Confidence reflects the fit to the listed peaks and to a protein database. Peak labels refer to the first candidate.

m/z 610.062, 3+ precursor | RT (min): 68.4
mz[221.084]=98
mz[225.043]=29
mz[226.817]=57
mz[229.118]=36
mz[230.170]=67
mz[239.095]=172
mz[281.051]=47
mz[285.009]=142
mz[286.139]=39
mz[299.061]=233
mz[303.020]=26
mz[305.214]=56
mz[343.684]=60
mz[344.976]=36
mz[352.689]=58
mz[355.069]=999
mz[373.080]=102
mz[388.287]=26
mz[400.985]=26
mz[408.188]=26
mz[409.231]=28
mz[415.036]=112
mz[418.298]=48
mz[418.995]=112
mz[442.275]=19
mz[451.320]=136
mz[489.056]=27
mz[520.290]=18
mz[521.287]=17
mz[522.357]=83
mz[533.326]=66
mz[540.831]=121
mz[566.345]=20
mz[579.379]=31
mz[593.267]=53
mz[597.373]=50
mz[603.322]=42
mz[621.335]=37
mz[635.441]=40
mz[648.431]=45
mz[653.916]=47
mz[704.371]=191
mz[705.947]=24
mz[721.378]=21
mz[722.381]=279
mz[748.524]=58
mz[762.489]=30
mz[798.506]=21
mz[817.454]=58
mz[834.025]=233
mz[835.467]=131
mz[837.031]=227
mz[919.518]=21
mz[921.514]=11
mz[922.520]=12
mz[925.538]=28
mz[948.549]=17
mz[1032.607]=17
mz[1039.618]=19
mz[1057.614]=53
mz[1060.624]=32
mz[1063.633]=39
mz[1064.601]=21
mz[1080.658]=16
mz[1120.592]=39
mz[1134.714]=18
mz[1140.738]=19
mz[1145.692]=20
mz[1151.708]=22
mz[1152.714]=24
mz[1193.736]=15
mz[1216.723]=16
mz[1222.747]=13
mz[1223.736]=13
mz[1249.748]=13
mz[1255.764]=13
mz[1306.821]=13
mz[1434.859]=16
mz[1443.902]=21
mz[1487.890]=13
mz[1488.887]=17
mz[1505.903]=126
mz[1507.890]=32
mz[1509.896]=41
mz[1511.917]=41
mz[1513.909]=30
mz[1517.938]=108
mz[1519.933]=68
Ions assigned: 305.214 tag ion, 418.298 b1, 451.320 y1, 522.357 y2, 533.326 b2, 540.831 b4^2+, 597.373 b5^2+, 635.441 y3, 648.431 y6^2+, 653.916 b6^2+, 705.947 y7^2+, 748.524 y4, 1063.633 b4-NH3, 1080.658 b4, 1193.736 b5, 1306.821 b6
Rank 1: [TMTpro]-IDK[TMTpro]DLLAK[TMTpro]
Assignment confidence: 0.90
PTMs: a TMTpro tag on the N-terminus, a TMTpro tag on K3 and a TMTpro tag on K8
Molecular formula: C65[13C]21H149N13[15N]6O22
Matched intensity: 15%
Bonds covered: 6 of 7
From protein: DNA polymerase I (polA, Q6MPP6)
Position in protein: 490-497
Measured neutral mass: 1827.164 Da

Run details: Sample organism: Bdellovibrio bacteriovorus HD100. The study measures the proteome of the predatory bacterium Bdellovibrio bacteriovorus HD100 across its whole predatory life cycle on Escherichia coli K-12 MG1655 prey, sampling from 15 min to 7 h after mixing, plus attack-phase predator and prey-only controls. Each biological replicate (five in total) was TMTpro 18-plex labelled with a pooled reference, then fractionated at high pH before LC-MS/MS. The sample: strain: HD100 and K-12 MG1655; material: cell pellet; genotype: wild type; medium: Ca/HEPES buffer. The proteins had been digested by trypsin. Spectrometer: Orbitrap Fusion Lumos.